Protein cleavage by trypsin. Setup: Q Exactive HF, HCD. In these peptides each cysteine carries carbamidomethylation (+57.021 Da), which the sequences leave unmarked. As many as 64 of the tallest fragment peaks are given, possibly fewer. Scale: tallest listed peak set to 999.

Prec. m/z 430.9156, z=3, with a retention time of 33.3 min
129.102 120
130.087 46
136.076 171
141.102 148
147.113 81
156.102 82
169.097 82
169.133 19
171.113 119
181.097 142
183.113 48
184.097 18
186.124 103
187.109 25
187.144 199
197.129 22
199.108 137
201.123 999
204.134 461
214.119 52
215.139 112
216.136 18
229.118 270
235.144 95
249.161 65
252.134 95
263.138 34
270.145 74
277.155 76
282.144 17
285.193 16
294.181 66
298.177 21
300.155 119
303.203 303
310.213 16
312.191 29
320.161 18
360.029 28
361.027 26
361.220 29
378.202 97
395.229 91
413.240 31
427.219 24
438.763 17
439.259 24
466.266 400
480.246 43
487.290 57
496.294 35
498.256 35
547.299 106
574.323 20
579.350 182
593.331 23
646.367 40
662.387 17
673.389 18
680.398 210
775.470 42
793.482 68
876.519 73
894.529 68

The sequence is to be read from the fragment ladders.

Precursor m/z 430.9156 at 3+ works out to 1289.725 Da neutral mass.

y series from the C-terminal end, starting value H2O + H+ (19.018):
y1 147.113: +128.095 = K
y2 204.134: +57.021 = G
y3 303.203: +99.069 = V
y4 466.266: +163.063 = Y
y5 579.350: +113.084 = L/I
y6 680.398: +101.048 = T
y7 793.482: +113.084 = L/I
y8 894.529: +101.047 = T
From the end of the y ladder to the whole peptide (MH+): 396.20 = a gap that this step does not resolve

b-ion series, N-terminus onward, starting at 1.007 (a proton):
b2 229.118: +228.111 = tentatively D + L/I, or E + V, or M + P, order unknown
b3 300.155: +71.037 = A
b5 498.256: +198.101 = tentatively P + T, order unknown

Joining the ladders at b 300.155 and y 894.529: 97.06 = P

Combined: <228.111>APTLTLYVGK. These steps give only the mass of each gap. Mass does not tell L from I, so L stands for either.

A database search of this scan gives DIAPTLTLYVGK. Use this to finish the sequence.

228.111 = DI (calculated 228.111)
Calculated mass 1289.723 Da; observed 1289.725 Da.

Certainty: 99%
Identified fragments: y1 (147.113) | y2 (204.134) | y3 (303.203) | y4 (466.266) | y5 (579.350) | y6 (680.398) | y7 (793.482) | y8 (894.529) | y9(2+) (496.294) | b2 (229.118) | b3 (300.155) | b5 (498.256) | y1-18 (129.102) | y1-17 (130.087) | y2-18 (186.124) | y2-17 (187.109) | y3-18 (285.193) | y6-18 (662.387) | y7-18 (775.470) | y8-18 (876.519) | y8-18(2+) (438.763) | y8-17(2+) (439.259) | y9-18(2+) (487.290) | b3-18 (282.144) | b5-18 (480.246) | b6-18 (593.331) | a2 (201.123) | internal AP-28 (141.102) | internal AP (169.097) | internal PT-28 (171.113) | internal PT-18 (181.097) | internal TL-28 (187.144) | internal TL-18 (197.129) | internal PT (199.108) | internal TL (215.139) | internal YV-28 (235.144) | internal LY-28 (249.161) | internal APT-18 (252.134) | internal YV (263.138) | internal APT (270.145) | internal LY (277.155) | internal PTL-18 (294.181) | internal PTL (312.191) | internal YVG (320.161) | internal TLY (378.202) | internal PTLT (413.240) | imm. Y (136.076)